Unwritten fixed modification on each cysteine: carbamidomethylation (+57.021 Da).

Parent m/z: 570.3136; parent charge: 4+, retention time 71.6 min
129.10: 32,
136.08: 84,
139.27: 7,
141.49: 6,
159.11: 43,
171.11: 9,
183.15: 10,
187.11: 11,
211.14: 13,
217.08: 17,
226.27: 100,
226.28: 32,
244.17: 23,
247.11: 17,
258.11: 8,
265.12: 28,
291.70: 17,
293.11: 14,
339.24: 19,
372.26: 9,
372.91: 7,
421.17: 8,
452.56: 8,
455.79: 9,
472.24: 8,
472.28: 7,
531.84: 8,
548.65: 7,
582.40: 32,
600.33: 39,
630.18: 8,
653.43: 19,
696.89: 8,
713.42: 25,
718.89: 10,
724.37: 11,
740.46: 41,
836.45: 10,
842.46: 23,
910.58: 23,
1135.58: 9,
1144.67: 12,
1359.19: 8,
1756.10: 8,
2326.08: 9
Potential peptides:
  KITEAGIEYEYAGLSAPIKPK [confident, 99%]
Modified residues: none
Intensity explained: 59%
Cleavages seen: 10 of 20
Protein's organism: Chlamydomonas reinhardtii
Order not fixed by the main ion series: K1-G6, Y9-E10, Y11-A12, G13-L14, P17-I18, P20-K21
Fragment matches:
129.10: 32 "y1-H2O",
136.08: 84 "immonium Y",
139.27: 7 "?",
141.49: 6 "?",
159.11: 43 "?",
171.11: 9 "int(GI)",
183.15: 10 "int(PI-CO)",
187.11: 11 "?",
211.14: 13 "int(PI)",
217.08: 17 "?",
226.27: 100 "?",
226.28: 32 "?",
244.17: 23 "y2",
247.11: 17 "?",
258.11: 8 "int(EAG)",
265.12: 28 "int(EY-CO)",
291.70: 17 "y5^2",
293.11: 14 "int(EY)",
339.24: 19 "int(PIK)",
372.26: 9 "y3",
372.91: 7 "?",
421.17: 8 "int(EYAG)",
452.56: 8 "?",
455.79: 9 "y9^2",
472.24: 8 "?",
472.28: 7 "?",
531.84: 8 "?",
548.65: 7 "?",
582.40: 32 "y5",
600.33: 39 "b6",
630.18: 8 "?",
653.43: 19 "y6",
696.89: 8 "?",
713.42: 25 "b7",
718.89: 10 "y13^2",
724.37: 11 "?",
740.46: 41 "y7",
836.45: 10 "?",
842.46: 23 "b8",
910.58: 23 "y9",
1135.58: 9 "?",
1144.67: 12 "y11",
1359.19: 8 "?",
1756.10: 8 "?",
2326.08: 9 "?"

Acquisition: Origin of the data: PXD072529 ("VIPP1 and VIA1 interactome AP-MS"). The study covers Synechocystis sp. PCC 6803 and Chlamydomonas reinhardtii. Cleavage enzyme: trypsin. Fragmentation: HCD.